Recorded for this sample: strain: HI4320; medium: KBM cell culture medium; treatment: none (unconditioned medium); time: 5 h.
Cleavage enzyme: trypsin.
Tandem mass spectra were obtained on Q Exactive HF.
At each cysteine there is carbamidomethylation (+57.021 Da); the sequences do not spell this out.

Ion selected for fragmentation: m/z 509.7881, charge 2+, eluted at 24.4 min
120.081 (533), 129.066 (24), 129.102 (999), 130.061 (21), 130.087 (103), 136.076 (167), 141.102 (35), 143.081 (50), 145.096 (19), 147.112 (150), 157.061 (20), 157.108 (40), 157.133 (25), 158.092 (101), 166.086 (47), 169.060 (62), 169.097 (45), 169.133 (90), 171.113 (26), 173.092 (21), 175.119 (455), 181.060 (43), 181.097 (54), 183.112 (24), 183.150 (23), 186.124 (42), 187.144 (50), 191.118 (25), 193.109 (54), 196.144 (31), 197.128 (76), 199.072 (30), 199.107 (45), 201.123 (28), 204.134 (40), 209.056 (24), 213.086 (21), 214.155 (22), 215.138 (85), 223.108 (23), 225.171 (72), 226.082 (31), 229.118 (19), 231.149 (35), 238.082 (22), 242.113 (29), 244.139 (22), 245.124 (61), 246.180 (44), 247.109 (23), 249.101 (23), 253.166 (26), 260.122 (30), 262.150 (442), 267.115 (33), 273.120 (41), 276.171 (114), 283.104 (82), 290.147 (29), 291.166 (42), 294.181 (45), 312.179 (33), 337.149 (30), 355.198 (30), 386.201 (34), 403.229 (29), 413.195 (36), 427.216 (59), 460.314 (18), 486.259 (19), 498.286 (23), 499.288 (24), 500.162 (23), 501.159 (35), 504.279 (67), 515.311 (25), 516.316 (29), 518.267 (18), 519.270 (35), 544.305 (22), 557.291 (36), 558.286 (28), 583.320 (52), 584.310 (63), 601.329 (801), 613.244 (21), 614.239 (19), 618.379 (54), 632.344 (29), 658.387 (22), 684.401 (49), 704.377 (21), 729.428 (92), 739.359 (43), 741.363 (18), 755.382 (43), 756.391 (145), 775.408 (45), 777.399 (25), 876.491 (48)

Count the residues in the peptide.
Length: 9 residues.

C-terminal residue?
R = arginine.

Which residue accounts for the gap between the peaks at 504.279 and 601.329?
The peaks are 97.050 apart, matching proline (P) with residue mass 97.053.

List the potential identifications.
AAFKPTLDR, 99%

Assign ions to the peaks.
- immonium F, 120.081
- b2, 143.081
- y1-H2O, 157.108
- y1-NH3, 158.092
- y1, 175.119
- y2-NH3, 273.120
- b3, 290.147
- y3-NH3, 386.201
- y3, 403.229
- PTLD internal, 427.216
- y4, 504.279
- y5-H2O, 583.320
- y5, 601.329
- b7, 729.428
- y7, 876.491

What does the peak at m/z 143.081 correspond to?
At m/z 143.081: b2, corresponding to the first 2 residues (AA), charge 1+.

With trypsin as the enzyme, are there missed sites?
None.